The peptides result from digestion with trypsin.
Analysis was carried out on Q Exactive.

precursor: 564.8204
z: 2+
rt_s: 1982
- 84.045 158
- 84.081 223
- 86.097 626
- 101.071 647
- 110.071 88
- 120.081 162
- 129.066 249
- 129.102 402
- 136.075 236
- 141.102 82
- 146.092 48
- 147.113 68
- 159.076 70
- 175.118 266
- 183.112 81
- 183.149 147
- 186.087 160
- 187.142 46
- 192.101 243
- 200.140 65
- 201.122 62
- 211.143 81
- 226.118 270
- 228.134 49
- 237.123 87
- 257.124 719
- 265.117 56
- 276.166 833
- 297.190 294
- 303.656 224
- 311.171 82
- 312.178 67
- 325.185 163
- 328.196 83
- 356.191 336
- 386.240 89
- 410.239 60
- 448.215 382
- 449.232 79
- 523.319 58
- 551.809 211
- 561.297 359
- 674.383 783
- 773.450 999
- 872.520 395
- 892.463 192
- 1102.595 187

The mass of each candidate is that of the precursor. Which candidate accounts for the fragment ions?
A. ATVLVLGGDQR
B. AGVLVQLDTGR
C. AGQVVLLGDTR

Selected: C, AGQVVLLGDTR.

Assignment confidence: 0.99
Ions assigned: 773.45 y7; 276.17 y2; 674.38 y6; 257.12 b3; 101.07 a2; 86.10 imm(L/I); 872.52 y8; 448.22 y4; 561.30 y5; 356.19 b4; 175.12 y1; 129.07 b2; 186.09 int(GQ); 84.05 imm(Q-NH3); 328.20 a4; 200.14 int(QV-CO); 228.13 int(QV)